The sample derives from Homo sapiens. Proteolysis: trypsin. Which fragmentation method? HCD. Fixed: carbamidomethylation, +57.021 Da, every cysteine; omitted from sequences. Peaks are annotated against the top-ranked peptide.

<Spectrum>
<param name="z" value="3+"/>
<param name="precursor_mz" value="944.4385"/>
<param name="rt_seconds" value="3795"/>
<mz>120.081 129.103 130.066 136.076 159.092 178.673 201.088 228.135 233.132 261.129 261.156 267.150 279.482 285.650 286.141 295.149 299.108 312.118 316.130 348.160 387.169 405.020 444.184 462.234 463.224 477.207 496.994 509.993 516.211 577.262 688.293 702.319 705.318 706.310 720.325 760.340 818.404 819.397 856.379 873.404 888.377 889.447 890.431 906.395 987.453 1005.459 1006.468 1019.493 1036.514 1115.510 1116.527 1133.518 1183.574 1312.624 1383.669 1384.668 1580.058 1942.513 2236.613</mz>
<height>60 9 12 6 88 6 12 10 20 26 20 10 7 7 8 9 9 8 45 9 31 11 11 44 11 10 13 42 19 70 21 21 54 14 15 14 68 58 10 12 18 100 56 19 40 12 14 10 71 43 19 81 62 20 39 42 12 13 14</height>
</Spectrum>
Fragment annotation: {"120.081": "imm(F)", "129.103": "y1-H2O", "159.092": "imm(W)", "201.088": "internal EA", "228.135": "internal VQ", "233.132": "a2", "261.129": "b2", "261.156": "y2", "286.141": "internal VGE", "316.130": "internal WE", "348.160": "b3", "387.169": "internal WEA", "462.234": "y4", "477.207": "b4", "516.211": "b5-H2O", "577.262": "y5", "688.293": "y6-NH3", "702.319": "b7-H2O", "705.318": "y6", "720.325": "b7", "818.404": "y7", "888.377": "b9-H2O", "889.447": "y8", "906.395": "b9", "987.453": "b10-H2O", "1005.459": "b10", "1006.468": "b10 13C", "1019.493": "y9-NH3", "1036.514": "y9", "1115.510": "b11-H2O", "1133.518": "b11", "1183.574": "y10", "1312.624": "y11", "1383.669": "y12", "1384.668": "y12 13C"}
Candidate: M(+15.99)LSEGSVGEVQWEAEFFALQDSNNK 99%
Modified residues: oxidation on M1
Chemical formula: C123H183N31O44S
Calculated monoisotopic mass: 2830.2756 Da
Precursor error: +6.4 ppm
Matched intensity: 76%
Backbone bonds with an ion: 17 of 24
Source protein: Homer protein homolog 3 (HOMER3, Q9NSC5)
Location: 174-198
Precursor neutral mass: 2830.294 Da
Residues whose order the peaks leave open: M1-L2, G5-V7, G8-E9, W12-E13, S22-N23, N24-K25